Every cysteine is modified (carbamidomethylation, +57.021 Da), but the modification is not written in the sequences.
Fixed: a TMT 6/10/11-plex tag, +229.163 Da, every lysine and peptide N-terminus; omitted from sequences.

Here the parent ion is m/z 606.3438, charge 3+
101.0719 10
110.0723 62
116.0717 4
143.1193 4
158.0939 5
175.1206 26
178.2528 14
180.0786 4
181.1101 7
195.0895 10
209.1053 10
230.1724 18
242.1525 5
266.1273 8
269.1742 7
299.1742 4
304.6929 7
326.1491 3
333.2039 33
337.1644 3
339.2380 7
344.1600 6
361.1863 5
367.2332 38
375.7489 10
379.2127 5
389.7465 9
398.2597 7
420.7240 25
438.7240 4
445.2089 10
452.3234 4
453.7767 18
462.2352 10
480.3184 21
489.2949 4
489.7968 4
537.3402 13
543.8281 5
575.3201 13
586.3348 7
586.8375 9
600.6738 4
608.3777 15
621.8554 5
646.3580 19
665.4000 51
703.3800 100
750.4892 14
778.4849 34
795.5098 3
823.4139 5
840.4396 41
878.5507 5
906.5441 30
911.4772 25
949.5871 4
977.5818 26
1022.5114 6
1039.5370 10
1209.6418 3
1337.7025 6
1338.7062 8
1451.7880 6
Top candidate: HIGAGLQAHGAITGER
Conf.: 99%
PTMs: only the fixed ones
Elemental formula: C75[13C]4H130N25[15N]O23
Calculated mass: 1815.9907 Da
Intensity explained: 93%
Cleavages seen: 14 of 15
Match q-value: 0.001
Source protein: Stage 0 sporulation protein A homolog (Dhaf_3979, B8FSX6)
Protein's organism: Desulfitobacterium hafniense
Observed mass: 1816.010 Da
Assigned peaks:
101.0719 10 imm Q
110.0723 62 imm H
116.0717 4 unassigned
143.1193 4 unassigned
158.0939 5 y1-NH3
175.1206 26 y1
178.2528 14 unassigned
180.0786 4 unassigned
181.1101 7 internal-AH-CO
195.0895 10 internal-HG
209.1053 10 internal-AH
230.1724 18 intact tag
242.1525 5 internal-LQ
266.1273 8 internal-AHG
269.1742 7 b3(2+)
299.1742 4 internal-GLQ
304.6929 7 b4(2+)
326.1491 3 unassigned
333.2039 33 b5(2+)
337.1644 3 internal-QAH
339.2380 7 a1
344.1600 6 y3-NH3
361.1863 5 y3
367.2332 38 b1
375.7489 10 unassigned
379.2127 5 internal-HGAI
389.7465 9 b6(2+)
398.2597 7 unassigned
420.7240 25 y8(2+)
438.7240 4 unassigned
445.2089 10 y4-NH3
452.3234 4 a2
453.7767 18 b7(2+)
462.2352 10 y4
480.3184 21 b2
489.2949 4 b8(2+)
489.7968 4 b8(2+) iso1
537.3402 13 b3
543.8281 5 unassigned
575.3201 13 y5
586.3348 7 b10(2+)
586.8375 9 b10(2+) iso1
600.6738 4 prec-NH3(3+)
608.3777 15 b4
621.8554 5 b11(2+)
646.3580 19 y6
665.4000 51 b5
703.3800 100 y7
750.4892 14 a6
778.4849 34 b6
795.5098 3 unassigned
823.4139 5 y8-NH3
840.4396 41 y8
878.5507 5 a7
906.5441 30 b7
911.4772 25 y9
949.5871 4 a8
977.5818 26 b8
1022.5114 6 y10-NH3
1039.5370 10 y10
1209.6418 3 y12
1337.7025 6 y14
1338.7062 8 y14 iso1
1451.7880 6 unassigned

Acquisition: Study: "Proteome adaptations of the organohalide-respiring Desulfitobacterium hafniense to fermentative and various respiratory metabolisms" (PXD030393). Source species: Desulfitobacterium hafniense DCB-2. Digestion protease: trypsin. Peptides were fragmented with HCD and the spectra were recorded on Orbitrap Fusion Lumos.